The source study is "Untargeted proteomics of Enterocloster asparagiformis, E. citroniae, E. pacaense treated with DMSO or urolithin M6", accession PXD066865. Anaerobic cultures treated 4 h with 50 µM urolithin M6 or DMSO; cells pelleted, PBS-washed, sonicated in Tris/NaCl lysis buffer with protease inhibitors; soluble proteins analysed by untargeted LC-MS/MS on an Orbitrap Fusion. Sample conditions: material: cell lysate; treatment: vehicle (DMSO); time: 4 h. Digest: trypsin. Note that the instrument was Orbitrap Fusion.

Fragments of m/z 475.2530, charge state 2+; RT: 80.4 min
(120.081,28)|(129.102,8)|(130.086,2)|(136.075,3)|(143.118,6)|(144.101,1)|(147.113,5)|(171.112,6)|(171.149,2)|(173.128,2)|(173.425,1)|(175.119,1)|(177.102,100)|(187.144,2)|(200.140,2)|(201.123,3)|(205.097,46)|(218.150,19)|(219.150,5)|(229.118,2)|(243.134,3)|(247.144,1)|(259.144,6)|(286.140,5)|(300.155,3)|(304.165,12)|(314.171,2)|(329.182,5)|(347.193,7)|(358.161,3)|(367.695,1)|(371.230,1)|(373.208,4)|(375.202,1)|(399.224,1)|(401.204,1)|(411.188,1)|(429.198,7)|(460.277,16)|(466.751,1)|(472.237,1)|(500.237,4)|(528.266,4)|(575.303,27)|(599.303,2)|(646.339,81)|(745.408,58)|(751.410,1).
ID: GFVADLEAK
Estimated confidence: almost certain
Could also be: nothing close
Modifications: none
Chemical formula: C43H68N10O14
Calculated mass: 948.4916 Da
Matched intensity: 93%
Backbone bonds with an ion: 7 of 8
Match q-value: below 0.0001
Protein: 2,3-bisphosphoglycerate-independent phosphoglycerate mutase (gpmI, A0ABV1D7Z7)
Protein positions: 162-170
Taxon: Enterocloster hominis
Assignments: 120.081 is imm F, 129.102 is y1-H2O, 130.086 is y1-NH3, 143.118 is int VA-CO, 147.113 is y1, 171.112 is int VA, 177.102 is a2, 200.140 is y2-H2O, 201.123 is y2-NH3, 205.097 is b2, 218.150 is y2, 219.150 is int FV-CO, 229.118 is int DL, 243.134 is int LE, 247.144 is int FV, 286.140 is int VAD, 300.155 is int ADL, 304.165 is b3, 314.171 is int LEA, 329.182 is y3-H2O, 347.193 is y3, 358.161 is int DLE, 373.208 is y7(2+), 375.202 is b4, 399.224 is int VADL, 429.198 is int ADLE, 460.277 is y4, 575.303 is y5, 646.339 is y6, 745.408 is y7